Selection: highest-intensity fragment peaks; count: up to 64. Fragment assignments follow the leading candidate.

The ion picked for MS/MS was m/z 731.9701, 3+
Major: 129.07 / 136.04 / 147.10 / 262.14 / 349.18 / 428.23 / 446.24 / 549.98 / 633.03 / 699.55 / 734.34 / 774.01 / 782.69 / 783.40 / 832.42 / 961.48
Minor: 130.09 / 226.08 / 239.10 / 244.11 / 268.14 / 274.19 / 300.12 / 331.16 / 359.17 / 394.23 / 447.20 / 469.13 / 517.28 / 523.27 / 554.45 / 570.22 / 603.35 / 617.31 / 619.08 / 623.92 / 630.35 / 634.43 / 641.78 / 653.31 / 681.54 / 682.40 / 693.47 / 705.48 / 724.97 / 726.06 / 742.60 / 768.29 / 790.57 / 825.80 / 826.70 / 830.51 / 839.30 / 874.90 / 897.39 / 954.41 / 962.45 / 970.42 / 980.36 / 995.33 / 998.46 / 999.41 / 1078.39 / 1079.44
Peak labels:
y1-H2O	129.07
y1	147.10
y2-H2O	244.11
y2	262.14
b2	268.14
y3-H2O	331.16
y3	349.18
b4-H3PO4	394.23
y4-H2O	428.23
y4	446.24
y4 13C	447.20
y5	517.28
b5-H3PO4	523.27
y10++	549.98
b11++	617.31
y6	630.35
b12-H3PO4++	633.03
p-H3PO4+++	699.55
b8-H3PO4	768.29
b14++	782.69
b15-H3PO4++	790.57
b16-H3PO4++	825.80
b15-H2O++	830.51
y8	832.42
b15++	839.30
b9-H3PO4	897.39
y9	961.48
y9 13C	962.45
b9	995.33
b10-H3PO4	998.46
b10-H3PO4 13C	999.41
b10-H2O	1078.39
b10-H2O 13C	1079.44
Best hit: (-17.03)-QRGS(+79.97)ETGSETHESDLAPSDK
Match confidence: moderate, 75%
Alternative assignments: (-17.03)-QRGSETGS(+79.97)ETHESDLAPSDK [very low, 15%]; (-17.03)-QRGSET(+79.97)GSETHESDLAPSDK [very low, 5%]
The peaks do not settle the modification site.
Protein: Protein PRRC2A (Prrc2a, Q7TSC1)
Protein positions: 1101-1120
Protein's organism: Mus musculus
Neutral mass: 2192.888 Da

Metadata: Sampled organism(s): Mus musculus. The mass spectrometer used for acquisition was Orbitrap Fusion Lumos. Fragment m/z values are accurate only to about 0.5.